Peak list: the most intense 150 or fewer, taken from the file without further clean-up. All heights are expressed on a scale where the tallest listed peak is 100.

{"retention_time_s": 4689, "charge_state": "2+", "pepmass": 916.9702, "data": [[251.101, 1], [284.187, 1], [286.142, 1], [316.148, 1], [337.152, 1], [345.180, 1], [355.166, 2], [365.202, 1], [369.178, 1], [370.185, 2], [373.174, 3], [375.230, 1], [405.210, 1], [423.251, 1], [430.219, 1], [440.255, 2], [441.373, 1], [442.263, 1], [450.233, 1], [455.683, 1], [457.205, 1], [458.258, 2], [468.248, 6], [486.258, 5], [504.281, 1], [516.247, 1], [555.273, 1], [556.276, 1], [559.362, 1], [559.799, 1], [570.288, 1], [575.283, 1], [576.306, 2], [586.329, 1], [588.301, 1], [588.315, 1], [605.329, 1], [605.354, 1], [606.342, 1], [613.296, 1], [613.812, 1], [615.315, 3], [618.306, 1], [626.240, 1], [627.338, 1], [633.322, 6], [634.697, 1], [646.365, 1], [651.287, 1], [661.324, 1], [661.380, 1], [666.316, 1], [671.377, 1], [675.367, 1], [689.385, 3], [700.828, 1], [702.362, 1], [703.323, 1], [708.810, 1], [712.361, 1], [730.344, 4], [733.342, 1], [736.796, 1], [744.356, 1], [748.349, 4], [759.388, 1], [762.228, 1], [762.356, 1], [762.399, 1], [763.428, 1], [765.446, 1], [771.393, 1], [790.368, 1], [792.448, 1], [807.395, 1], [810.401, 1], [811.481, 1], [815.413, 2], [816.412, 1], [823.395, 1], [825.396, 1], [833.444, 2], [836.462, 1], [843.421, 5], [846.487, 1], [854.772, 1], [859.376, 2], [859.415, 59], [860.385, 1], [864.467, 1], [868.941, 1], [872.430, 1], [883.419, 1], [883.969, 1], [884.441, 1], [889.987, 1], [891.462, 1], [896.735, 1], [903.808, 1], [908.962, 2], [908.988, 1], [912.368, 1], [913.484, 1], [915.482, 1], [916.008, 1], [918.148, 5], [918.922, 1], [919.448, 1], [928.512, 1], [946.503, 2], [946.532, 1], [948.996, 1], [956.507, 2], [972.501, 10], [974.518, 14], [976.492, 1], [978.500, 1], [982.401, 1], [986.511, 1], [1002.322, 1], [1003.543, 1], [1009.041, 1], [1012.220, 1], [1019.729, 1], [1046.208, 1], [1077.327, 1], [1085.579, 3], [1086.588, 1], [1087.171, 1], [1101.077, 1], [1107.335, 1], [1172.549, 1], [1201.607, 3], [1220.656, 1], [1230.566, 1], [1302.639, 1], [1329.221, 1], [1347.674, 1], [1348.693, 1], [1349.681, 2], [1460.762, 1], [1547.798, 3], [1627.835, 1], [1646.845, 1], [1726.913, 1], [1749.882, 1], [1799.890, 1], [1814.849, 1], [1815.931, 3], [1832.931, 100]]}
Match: EGVSLFDLLPEEESLR
P(correct): 99%
Mods: none
Elemental formula: C81H129N19O29
Calculated mass: 1831.9204 Da
Precursor error: +3.0 ppm
Protein match: Carbonic anhydrase 4 (CA4, Q95323)
Residues: 200-215
Observed mass: 1831.926 Da
Peaks accounted for: prec = 1832.931; y7 = 859.415; b9 = 974.518; y8 = 972.501; b5-H2O = 468.248; b6 = 633.322; b5 = 486.258; b8-H2O = 843.421; b7 = 748.349; b7-H2O = 730.344; b4 = 373.174; b6-H2O = 615.315; y9 = 1085.579; y13 = 1547.798; a5 = 458.258; b4-H2O = 355.166; b9-H2O = 956.507; y14-NH3++ = 815.413; y4 = 504.281; y14 = 1646.845; y12 = 1460.762; y11 = 1347.674; y3 = 375.230; y6-H2O = 744.356; y6 = 762.356; y9 isotope = 1086.588; a6 = 605.329; b3 = 286.142

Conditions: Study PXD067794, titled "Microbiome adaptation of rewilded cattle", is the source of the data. The sample was obtained from Bos taurus. The study examines the gut microbiome of a herd of rewilded cattle foraging on forest plants, grasses and seaweeds, using metagenomics, metaproteomics and plant DNA sequencing. Faecal samples from one collection period were analysed by metaproteomics to see which forages are digested and how microbial functions look. Experimental condition: material: feces; setting: rewilded free-ranging herd, forest and coastal foraging; extract: microbial cell protein, in-gel tryptic digest. Proteins were cut into peptides with trypsin. Instrument | timsTOF Pro.